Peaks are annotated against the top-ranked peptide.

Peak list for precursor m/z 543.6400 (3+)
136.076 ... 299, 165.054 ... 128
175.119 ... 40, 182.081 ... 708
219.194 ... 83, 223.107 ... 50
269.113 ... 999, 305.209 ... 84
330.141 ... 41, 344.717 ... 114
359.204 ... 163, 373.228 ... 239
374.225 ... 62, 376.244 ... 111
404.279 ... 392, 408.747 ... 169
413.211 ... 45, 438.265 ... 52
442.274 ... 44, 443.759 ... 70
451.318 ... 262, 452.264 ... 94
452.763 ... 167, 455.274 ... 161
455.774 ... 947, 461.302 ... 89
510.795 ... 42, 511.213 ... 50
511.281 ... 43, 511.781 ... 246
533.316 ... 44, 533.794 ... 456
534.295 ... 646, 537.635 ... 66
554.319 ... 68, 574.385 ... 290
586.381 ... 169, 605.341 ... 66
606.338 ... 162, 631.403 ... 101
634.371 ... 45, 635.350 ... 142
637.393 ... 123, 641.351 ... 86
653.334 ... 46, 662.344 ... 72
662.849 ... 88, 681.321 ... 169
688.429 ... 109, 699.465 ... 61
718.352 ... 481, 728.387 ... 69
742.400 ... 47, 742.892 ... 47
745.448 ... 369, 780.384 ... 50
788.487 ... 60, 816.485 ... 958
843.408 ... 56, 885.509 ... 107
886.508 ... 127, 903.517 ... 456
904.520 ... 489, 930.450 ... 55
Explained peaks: y1 451.318; b3 586.381; b1 376.244; y3 641.351; intact tag 305.209; y4 728.387; y2 554.319; p-H2O^3 537.635; b4 699.465; y5 843.408; y6 930.450; y5-H2O^2 413.211
Best match: [iTRAQ8plex]-APILSDSSCK[iTRAQ8plex] (probable, 90%)
Theoretical neutral mass: 1627.9065 Da
Precursor error: -5.1 ppm
Bond coverage: 8 of 9
Species: Bos taurus
Neutral mass: 1627.898 Da

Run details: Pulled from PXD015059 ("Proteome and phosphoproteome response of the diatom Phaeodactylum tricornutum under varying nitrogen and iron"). Material from Phaeodactylum tricornutum was analysed. Sample details: material: cells. Enzyme used for proteolysis: trypsin. The data come from LTQ Orbitrap Velos.